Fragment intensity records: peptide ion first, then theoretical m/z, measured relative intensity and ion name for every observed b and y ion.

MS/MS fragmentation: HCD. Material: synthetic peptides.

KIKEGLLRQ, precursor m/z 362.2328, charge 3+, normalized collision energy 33
mz:147.0764 int:167 y1
mz:208.6344 int:35 y3²⁺
mz:242.1863 int:145 b2
mz:265.1765 int:18 y4²⁺
mz:303.1775 int:292 y2
mz:416.2616 int:1000 y3
mz:422.2560 int:371 y7²⁺
mz:478.7980 int:142 y8²⁺
mz:529.3456 int:138 y4
mz:556.3453 int:19 b5
mz:586.3671 int:435 y5
mz:715.4097 int:586 y6
mz:843.5047 int:66 y7

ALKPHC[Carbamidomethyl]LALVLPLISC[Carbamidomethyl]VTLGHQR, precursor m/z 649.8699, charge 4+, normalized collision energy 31
mz:175.1190 int:138 y1
mz:185.1284 int:452 b2
mz:303.1775 int:66 y2
mz:356.1985 int:22 y6²⁺
mz:410.7285 int:224 b7²⁺
mz:440.2365 int:63 y3
mz:446.2471 int:45 b8²⁺
mz:460.9187 int:228 y12³⁺
mz:476.2916 int:27 b13³⁺
mz:485.7480 int:30 y8²⁺
mz:497.2579 int:300 y4
mz:502.7891 int:510 b9²⁺
mz:529.2640 int:120 y9²⁺
mz:542.9969 int:32 b15³⁺
mz:585.8060 int:172 y10²⁺
mz:608.8654 int:312 b11²⁺
mz:610.3420 int:141 y5
mz:642.3481 int:123 y11²⁺
mz:657.3917 int:33 b12²⁺
mz:690.8745 int:1000 y12²⁺
mz:707.3657 int:70 b6
mz:711.3896 int:320 y6
mz:713.9338 int:141 b13²⁺
mz:810.4581 int:150 y7
mz:820.4498 int:87 b7
mz:970.4887 int:85 y8
mz:1004.5710 int:41 b9
mz:1057.5208 int:246 y9
mz:1170.6049 int:88 y10
mz:1216.7235 int:87 b11
mz:1380.7416 int:62 y12

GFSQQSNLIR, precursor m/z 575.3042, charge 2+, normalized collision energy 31
mz:175.1190 int:194 y1
mz:205.0972 int:246 b2
mz:288.2030 int:122 y2
mz:292.1292 int:64 b3
mz:401.2871 int:72 y3
mz:420.1878 int:24 b4
mz:429.7432 int:31 y7²⁺
mz:473.2592 int:51 y8²⁺
mz:515.3300 int:112 y4
mz:546.7935 int:11 y9²⁺
mz:548.2463 int:27 b5
mz:602.3621 int:625 y5
mz:730.4206 int:1000 y6
mz:858.4792 int:243 y7
mz:945.5112 int:406 y8

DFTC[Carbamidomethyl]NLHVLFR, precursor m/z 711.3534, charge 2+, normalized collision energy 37
mz:175.1190 int:398 y1
mz:263.1026 int:435 b2
mz:322.1874 int:286 y2
mz:336.2030 int:121 y5²⁺
mz:364.1503 int:139 b3
mz:392.7451 int:22 y6²⁺
mz:435.2714 int:555 y3
mz:449.7665 int:29 y7²⁺
mz:524.1810 int:9 b4
mz:529.7819 int:103 y8²⁺
mz:534.3398 int:616 y4
mz:580.3057 int:90 y9²⁺
mz:624.2975 int:73 b10²⁺
mz:638.2239 int:29 b5
mz:653.8399 int:9 y10²⁺
mz:671.3987 int:1000 y5
mz:751.3079 int:74 b6
mz:784.4828 int:402 y6
mz:888.3669 int:64 b7
mz:898.5258 int:539 y7
mz:987.4353 int:26 b8
mz:1058.5564 int:521 y8
mz:1159.6041 int:369 y9

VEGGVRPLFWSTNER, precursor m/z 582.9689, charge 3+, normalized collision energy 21
mz:175.1190 int:10 y1
mz:229.1183 int:200 b2
mz:286.1397 int:9 b3
mz:303.6457 int:8 y5²⁺
mz:396.6854 int:24 y6²⁺
mz:404.7374 int:5 b8²⁺
mz:418.2045 int:7 y3
mz:442.2296 int:4 b5
mz:470.2196 int:7 y7²⁺
mz:478.2716 int:24 b9²⁺
mz:519.2521 int:19 y4
mz:571.3113 int:29 b10²⁺
mz:575.2880 int:4 y9²⁺
mz:606.2842 int:60 y5
mz:614.8273 int:9 b11²⁺
mz:653.3386 int:19 y10²⁺
mz:702.8727 int:14 y11²⁺
mz:722.3726 int:4 b13²⁺
mz:731.3835 int:35 y12²⁺
mz:759.8942 int:1000 y13²⁺
mz:792.3635 int:27 y6
mz:808.4676 int:8 b8
mz:824.4155 int:233 y14²⁺
mz:939.4319 int:5 y7
mz:955.5359 int:42 b9
mz:1141.6152 int:4 b10

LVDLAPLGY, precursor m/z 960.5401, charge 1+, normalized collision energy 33
mz:182.0812 int:45 y1
mz:213.1598 int:78 b2
mz:239.1026 int:71 y2
mz:328.1867 int:588 b3
mz:352.1867 int:151 y3
mz:441.2708 int:89 b4
mz:449.2395 int:1000 y4
mz:512.3079 int:57 b5
mz:520.2766 int:116 y5
mz:609.3607 int:30 b6
mz:633.3607 int:1 y6
mz:722.4447 int:3 b7
mz:779.4662 int:3 b8

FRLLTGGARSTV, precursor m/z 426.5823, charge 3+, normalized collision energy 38
mz:118.0863 int:204 y1
mz:152.5920 int:8 b2²⁺
mz:209.1341 int:14 b3²⁺
mz:219.1339 int:47 y2
mz:295.6665 int:13 y6²⁺
mz:304.1768 int:872 b2
mz:306.1660 int:20 y3
mz:316.2000 int:22 b5²⁺
mz:344.7107 int:10 b6²⁺
mz:417.2609 int:576 b3
mz:462.2671 int:123 y4
mz:486.7905 int:91 b9²⁺
mz:530.3449 int:472 b4
mz:533.3042 int:197 y5
mz:565.8356 int:15 y11²⁺
mz:590.3256 int:423 y6
mz:647.3471 int:1000 y7
mz:688.4141 int:26 b6
mz:745.4355 int:34 b7
mz:748.3948 int:174 y8
mz:816.4727 int:21 b8

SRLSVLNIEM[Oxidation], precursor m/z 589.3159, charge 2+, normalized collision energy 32
mz:166.0532 int:1000 y1
mz:244.1404 int:33 b2
mz:295.0958 int:179 y2
mz:328.7081 int:19 b6²⁺
mz:357.2245 int:17 b3
mz:385.7296 int:40 b7²⁺
mz:408.1799 int:28 y3
mz:442.2716 int:31 b8²⁺
mz:444.2565 int:59 b4
mz:522.2228 int:17 y4
mz:543.3250 int:228 b5
mz:635.3069 int:12 y5
mz:656.4090 int:303 b6
mz:770.4519 int:980 b7
mz:883.5359 int:350 b8
mz:1012.5786 int:551 b9

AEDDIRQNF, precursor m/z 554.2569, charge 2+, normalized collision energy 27
mz:166.0863 int:85 y1
mz:201.0870 int:501 b2
mz:280.1292 int:48 y2
mz:316.1139 int:78 b3
mz:408.1878 int:22 y3
mz:414.6960 int:12 b7²⁺
mz:431.1409 int:104 b4
mz:454.2170 int:27 y7²⁺
mz:471.7174 int:42 b8²⁺
mz:518.7383 int:25 y8²⁺
mz:544.2249 int:24 b5
mz:564.2889 int:252 y4
mz:677.3729 int:249 y5
mz:700.3260 int:64 b6
mz:792.3999 int:178 y6
mz:828.3846 int:103 b7
mz:907.4268 int:1000 y7
mz:942.4276 int:110 b8
mz:1036.4694 int:49 y8

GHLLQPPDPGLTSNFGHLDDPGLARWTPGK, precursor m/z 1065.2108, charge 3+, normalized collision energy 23
mz:195.0876 int:146 b2
mz:301.1870 int:18 y3
mz:308.1717 int:319 b3
mz:421.2558 int:183 b4
mz:541.8089 int:12 y10²⁺
mz:549.3143 int:633 b5
mz:646.3671 int:20 b6
mz:744.4152 int:12 y6
mz:858.4468 int:43 b8
mz:940.9738 int:11 y17²⁺
mz:998.9974 int:19 b19²⁺
mz:1056.5109 int:117 b20²⁺
mz:1082.6106 int:363 y10
mz:1105.0372 int:19 b21²⁺
mz:1168.5928 int:343 y22²⁺
mz:1197.6375 int:54 y11
mz:1226.1062 int:38 y23²⁺
mz:1274.6326 int:55 y24²⁺
mz:1312.6644 int:13 y12
mz:1323.1589 int:1000 y25²⁺
mz:1387.1882 int:43 y26²⁺
mz:1443.7303 int:67 y27²⁺
mz:1500.2723 int:29 y28²⁺
mz:1619.8289 int:12 y15